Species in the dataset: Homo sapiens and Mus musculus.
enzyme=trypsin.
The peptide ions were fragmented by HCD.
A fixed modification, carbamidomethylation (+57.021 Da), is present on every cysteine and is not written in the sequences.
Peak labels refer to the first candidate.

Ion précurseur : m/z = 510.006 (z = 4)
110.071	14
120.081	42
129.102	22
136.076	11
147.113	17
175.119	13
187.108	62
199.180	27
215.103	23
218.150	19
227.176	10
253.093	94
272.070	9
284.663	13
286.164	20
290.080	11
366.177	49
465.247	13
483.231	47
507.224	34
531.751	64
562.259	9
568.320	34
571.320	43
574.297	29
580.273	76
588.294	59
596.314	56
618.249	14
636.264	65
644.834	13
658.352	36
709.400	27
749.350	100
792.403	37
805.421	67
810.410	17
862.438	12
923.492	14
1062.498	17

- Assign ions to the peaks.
  110.071: immonium H; 129.102: y1-H2O; 147.113: y1; 187.108: internal VD-CO; 199.180: internal IL-CO; 215.103: internal VD; 218.150: y2; 227.176: internal IL; 253.093: b2; 272.070: internal EC-H2O; 290.080: internal EC; 366.177: b3; 465.247: b4; 483.231: internal PRDN; 507.224: y4; 531.751: b9++; 562.259: b5-H2O; 580.273: b5; 588.294: b10++; 596.314: internal PRDNI; 618.249: y5-H2O; 636.264: y5; 644.834: b11++; 709.400: internal PRDNIL; 749.350: y6; 862.438: y7; 1062.498: b9

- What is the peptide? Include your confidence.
  DHIVDPRDNILIECEAK
Match probability: 99%
Other contenders: none

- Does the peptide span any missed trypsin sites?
  Cleavage did not occur after R7; the total is 1.

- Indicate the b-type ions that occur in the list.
  b2, b3, b4, b5, b9, b10 and b11.

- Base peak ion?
  m/z 749.350 is identified as y6, representing the last 6 residues (IECEAK), charge 1+.